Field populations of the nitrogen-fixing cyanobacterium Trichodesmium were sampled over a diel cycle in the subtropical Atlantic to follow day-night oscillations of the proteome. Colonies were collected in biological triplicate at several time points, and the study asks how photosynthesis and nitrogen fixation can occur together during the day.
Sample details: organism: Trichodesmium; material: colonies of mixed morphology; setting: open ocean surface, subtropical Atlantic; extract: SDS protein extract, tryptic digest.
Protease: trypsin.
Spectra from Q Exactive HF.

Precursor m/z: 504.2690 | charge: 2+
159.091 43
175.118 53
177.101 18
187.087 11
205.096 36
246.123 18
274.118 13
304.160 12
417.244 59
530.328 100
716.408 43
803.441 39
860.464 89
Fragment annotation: 159.091 imm(W), 175.118 y1, 177.101 a2, 187.087 b2-H2O, 205.096 b2, 274.118 b3-H2O, 304.160 y2, 417.244 y3, 530.328 y4, 716.408 y5, 803.441 y6, 860.464 y7
Proposed peptides:
  FGSWLLER | 0.99
Mods: none | Elemental formula: C48H70N12O12 | Monoisotopic mass: 1006.5236 Da | Error: -0.2 ppm | Measured neutral mass: 1006.523 Da | Order not shown by the fragments: none